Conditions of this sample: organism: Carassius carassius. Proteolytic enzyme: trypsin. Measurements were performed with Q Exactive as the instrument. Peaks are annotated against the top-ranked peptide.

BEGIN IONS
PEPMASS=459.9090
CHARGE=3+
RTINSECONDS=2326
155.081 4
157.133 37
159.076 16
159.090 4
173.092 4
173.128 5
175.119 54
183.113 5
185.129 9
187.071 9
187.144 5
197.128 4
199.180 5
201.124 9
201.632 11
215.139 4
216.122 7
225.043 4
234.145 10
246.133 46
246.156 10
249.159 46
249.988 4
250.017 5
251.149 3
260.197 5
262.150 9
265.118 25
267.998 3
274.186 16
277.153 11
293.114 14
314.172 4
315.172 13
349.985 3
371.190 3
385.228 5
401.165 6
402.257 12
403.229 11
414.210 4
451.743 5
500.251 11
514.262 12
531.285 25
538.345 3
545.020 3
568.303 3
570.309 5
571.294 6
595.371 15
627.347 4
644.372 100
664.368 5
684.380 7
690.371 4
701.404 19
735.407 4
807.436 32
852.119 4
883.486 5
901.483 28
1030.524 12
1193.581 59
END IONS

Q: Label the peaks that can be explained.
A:
- y1, 175.119
- y3, 402.257
- y3++, 201.632
- y6, 701.404
- y8, 901.483
- y9, 1030.524
- y10, 1193.581
- b2, 185.129
- y3-NH3, 385.228
- y5-H2O, 570.309
- y5-NH3, 571.294
- y6-NH3, 684.380
- a2, 157.133
- int. AEL, 314.172
- int. LADA, 371.190
- int. ADAR, 414.210

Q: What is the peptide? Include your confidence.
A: ALYEAELADARR (firm)

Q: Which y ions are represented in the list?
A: y1, y3, y6, y8, y9 and y10.

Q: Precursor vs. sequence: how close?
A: Using the theoretical m/z of 459.9089, one obtains an error of +0.2 ppm.

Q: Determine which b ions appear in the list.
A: b2.

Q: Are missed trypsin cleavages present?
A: 1 skipped, after R11.